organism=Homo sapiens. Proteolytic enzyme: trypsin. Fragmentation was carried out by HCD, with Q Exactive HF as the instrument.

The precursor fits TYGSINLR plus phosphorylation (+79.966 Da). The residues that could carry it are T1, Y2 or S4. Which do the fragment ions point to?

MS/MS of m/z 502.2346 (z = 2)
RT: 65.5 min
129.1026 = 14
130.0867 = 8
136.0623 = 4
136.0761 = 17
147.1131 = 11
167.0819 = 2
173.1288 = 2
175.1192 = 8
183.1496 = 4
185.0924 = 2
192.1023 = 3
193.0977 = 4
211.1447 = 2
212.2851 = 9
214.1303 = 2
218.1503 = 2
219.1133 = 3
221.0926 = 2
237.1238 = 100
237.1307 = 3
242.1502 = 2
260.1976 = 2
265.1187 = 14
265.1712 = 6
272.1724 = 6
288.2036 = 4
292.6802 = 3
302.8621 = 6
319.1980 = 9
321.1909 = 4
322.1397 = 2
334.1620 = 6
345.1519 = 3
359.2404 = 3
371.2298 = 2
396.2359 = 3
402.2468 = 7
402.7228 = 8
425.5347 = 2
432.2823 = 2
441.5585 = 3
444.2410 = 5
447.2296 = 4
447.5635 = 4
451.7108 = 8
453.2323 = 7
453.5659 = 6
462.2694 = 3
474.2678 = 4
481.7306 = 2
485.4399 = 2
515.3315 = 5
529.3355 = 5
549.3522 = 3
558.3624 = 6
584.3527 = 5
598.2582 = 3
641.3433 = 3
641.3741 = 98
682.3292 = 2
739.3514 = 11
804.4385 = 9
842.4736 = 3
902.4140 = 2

The site is S4: TYGS[Phospho]INLR. The modification must be on S4, not on Y2, to fit b2 at 265.1187, b3 at 322.1397 and y6 at 739.3514. Evidence: b2 at 265.1187, y7(2+) at 451.7108 and y6 at 739.3514. Fits S4. Does not fit T1.

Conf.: very high
Explained peaks:
136.0761	Imm-Y
175.1192	y1
193.0977	internal YG-CO
221.0926	internal YG
237.1238	a2
265.1187	b2
288.2036	y2
292.6802	y5-H3PO4(2+)
321.1909	y6-H3PO4(2+)
322.1397	b3
402.2468	y3
402.7228	y7-H3PO4(2+)
451.7108	y7(2+)
515.3315	y4
584.3527	y5-H3PO4
641.3741	y6-H3PO4
682.3292	y5
739.3514	y6
804.4385	y7-H3PO4
902.4140	y7